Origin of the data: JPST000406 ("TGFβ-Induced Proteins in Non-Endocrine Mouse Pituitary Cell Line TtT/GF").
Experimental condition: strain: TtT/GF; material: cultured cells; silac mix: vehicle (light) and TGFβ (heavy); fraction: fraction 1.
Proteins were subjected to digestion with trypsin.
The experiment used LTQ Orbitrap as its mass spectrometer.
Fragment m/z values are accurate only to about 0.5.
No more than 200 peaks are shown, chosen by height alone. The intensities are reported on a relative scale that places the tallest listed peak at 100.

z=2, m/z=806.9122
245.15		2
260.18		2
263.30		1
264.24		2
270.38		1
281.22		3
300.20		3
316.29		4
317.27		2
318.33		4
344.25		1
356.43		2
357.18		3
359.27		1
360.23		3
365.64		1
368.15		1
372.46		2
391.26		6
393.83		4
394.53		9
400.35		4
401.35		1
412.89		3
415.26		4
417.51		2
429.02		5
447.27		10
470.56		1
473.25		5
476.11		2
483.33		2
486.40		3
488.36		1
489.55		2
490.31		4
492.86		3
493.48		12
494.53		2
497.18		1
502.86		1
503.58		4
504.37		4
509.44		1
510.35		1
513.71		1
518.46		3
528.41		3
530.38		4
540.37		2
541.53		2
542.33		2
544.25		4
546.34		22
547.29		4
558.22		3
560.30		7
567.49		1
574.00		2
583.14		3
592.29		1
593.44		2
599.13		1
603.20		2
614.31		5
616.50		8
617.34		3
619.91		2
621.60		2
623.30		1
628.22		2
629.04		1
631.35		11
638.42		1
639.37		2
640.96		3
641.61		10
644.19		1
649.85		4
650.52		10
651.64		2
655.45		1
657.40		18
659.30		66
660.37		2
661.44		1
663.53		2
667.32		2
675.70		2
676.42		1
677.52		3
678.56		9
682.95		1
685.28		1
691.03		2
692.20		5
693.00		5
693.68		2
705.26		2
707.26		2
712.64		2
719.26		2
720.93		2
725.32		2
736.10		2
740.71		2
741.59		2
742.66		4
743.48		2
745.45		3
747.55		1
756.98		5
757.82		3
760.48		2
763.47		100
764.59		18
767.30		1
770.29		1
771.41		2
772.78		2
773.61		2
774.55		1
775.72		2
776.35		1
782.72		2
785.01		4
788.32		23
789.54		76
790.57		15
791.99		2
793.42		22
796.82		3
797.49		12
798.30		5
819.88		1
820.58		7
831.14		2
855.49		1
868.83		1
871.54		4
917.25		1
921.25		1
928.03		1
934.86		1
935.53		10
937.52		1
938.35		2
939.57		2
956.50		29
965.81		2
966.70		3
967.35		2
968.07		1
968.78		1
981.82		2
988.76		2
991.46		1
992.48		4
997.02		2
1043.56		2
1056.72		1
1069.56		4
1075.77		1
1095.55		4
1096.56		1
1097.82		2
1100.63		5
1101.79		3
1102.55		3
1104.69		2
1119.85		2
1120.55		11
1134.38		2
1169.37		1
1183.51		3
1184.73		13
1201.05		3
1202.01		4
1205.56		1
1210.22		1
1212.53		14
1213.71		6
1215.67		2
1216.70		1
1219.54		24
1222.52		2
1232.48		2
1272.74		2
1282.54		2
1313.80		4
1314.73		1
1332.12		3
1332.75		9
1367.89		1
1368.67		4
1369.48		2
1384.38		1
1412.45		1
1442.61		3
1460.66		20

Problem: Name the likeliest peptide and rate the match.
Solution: DLAEDLYDGQVLQK(+6) (0.99)

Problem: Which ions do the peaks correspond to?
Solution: 281.22 y2, 394.53 y3, 493.48 y4, 621.60 y5, 678.56 y6, 793.42 y7, 956.50 y8, 1184.73 y10, 1313.80 y11, 300.20 b3, 544.25 b5, 657.40 b6, 820.58 b7, 935.53 b8, 992.48 b9, 1120.55 b10, 1219.54 b11, 1332.75 b12, 1460.66 b13, 639.37 b6-H2O, 1102.55 b10-H2O, 494.53 y4 isotope

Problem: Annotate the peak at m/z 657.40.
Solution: m/z 657.40 is identified as b6, representing the first 6 residues (DLAEDL), charge 1+.

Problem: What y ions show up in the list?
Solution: y2, y3, y4, y5, y6, y7, y8, y10 and y11.